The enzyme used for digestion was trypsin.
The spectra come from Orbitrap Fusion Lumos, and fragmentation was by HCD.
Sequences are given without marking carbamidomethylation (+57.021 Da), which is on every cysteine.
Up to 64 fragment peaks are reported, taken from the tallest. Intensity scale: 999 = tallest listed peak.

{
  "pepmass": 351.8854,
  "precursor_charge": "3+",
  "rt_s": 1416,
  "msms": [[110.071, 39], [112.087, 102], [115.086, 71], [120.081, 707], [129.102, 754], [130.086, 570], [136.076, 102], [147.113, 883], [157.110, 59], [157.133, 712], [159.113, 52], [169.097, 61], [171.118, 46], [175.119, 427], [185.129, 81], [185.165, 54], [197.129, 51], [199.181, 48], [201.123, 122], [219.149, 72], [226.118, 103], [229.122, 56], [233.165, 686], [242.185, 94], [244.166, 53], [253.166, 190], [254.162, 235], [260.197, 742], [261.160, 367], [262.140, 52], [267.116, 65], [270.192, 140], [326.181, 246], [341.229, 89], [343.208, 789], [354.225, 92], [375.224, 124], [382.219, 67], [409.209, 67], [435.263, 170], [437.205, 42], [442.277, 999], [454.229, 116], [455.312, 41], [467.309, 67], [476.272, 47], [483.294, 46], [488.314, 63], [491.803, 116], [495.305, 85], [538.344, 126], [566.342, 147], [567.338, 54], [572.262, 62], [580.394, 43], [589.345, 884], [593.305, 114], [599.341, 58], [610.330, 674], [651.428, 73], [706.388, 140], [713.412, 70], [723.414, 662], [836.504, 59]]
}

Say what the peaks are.
147.113 is y1, 260.197 is y2, 375.224 is y3, 713.412 is y6, 435.263 is y7(2+), 491.803 is y8(2+), 185.129 is b2, 341.229 is b3, 171.118 is b3(2+), 566.342 is b5, 129.102 is y1-18, 130.086 is y1-17, 242.185 is y2-18, 599.341 is y5-17, 483.294 is y8-17(2+), 157.133 is a2, 538.344 is a5, 382.219 is internal RPQ, 454.229 is internal PQID, 495.305 is internal IRPQ, 112.087 is immonium R-17

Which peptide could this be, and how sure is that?
AIRPQIDLK, probability 0.99

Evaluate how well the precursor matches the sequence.
Theoretical m/z 351.8854; mass error +0.1 ppm.

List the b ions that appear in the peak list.
b2, b3 and b5.